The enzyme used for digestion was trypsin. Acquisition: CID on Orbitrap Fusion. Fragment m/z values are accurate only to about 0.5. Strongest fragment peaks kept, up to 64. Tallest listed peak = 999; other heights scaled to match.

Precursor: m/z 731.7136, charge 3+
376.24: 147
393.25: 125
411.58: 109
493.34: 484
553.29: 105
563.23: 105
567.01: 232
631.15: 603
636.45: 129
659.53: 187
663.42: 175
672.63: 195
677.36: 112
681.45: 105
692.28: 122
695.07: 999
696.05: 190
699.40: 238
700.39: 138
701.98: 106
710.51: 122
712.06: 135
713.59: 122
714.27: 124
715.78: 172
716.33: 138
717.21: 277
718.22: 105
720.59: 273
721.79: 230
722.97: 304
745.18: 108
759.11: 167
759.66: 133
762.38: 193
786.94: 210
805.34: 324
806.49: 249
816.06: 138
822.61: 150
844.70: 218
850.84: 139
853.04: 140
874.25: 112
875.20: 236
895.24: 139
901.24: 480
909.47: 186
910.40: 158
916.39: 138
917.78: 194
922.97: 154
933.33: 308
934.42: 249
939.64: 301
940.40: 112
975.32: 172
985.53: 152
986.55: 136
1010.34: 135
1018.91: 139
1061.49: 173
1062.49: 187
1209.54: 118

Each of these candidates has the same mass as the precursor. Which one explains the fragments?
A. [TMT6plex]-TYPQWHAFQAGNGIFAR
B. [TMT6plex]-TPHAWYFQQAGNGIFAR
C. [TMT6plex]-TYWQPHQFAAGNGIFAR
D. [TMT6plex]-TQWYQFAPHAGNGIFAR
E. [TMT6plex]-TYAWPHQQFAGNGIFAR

Final answer: B, [TMT6plex]-TPHAWYFQQAGNGIFAR.

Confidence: 99%
Peak identities: 393.25 = y3 | 563.23 = y5 | 677.36 = y6 | 805.34 = y8 | 933.33 = y9 | 1061.49 = y10 | 636.45 = b4 | 822.61 = b5 | 985.53 = b6 | 493.34 = b6 2+ | 567.01 = b7 2+ | 631.15 = b8 2+ | 695.07 = b9 2+ | 759.11 = b11 2+ | 816.06 = b12 2+ | 844.70 = b13 2+ | 901.24 = b14 2+ | 1010.34 = b16 2+ | 376.24 = y3-NH3